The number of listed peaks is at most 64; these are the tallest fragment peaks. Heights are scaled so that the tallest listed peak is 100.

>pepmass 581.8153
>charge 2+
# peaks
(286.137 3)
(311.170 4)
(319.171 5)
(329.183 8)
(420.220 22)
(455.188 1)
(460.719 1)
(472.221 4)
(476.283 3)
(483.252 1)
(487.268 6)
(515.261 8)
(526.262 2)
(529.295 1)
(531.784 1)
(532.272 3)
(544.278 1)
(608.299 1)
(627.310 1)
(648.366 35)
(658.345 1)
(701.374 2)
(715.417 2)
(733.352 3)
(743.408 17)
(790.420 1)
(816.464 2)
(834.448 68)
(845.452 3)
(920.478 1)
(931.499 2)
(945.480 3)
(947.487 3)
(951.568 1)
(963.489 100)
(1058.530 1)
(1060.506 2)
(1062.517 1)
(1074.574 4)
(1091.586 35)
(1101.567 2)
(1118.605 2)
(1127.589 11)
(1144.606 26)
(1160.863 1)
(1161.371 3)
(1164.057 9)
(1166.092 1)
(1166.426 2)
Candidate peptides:
1. AKEVC(cam)VK(hib)SR (0.90)
Mods: carbamidomethylation on C5 and hydroxyisobutyrylation on K7 | Monoisotopic mass: 1161.6176 Da | Error: -1.3 ppm | Bond coverage: 4 of 8 | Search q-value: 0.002 | Organism: Mus musculus | Residues whose order the peaks leave open: V4-V6, K7-R9
Annotated peaks: [(963.489, "y7"), (834.448, "y6"), (1091.586, "y8"), (329.183, "b3"), (311.170, "b3-H2O"), (1074.574, "y8-NH3"), (945.480, "y7-H2O"), (476.283, "y3")]

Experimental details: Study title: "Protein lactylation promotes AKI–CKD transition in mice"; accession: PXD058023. The sample originates from Mus musculus. Recorded for this sample: material: kidney. Digested with trypsin. Acquisition instrument: timsTOF Pro. Processing: isotope clusters collapsed and converted to charge 1; other peaks left as measured.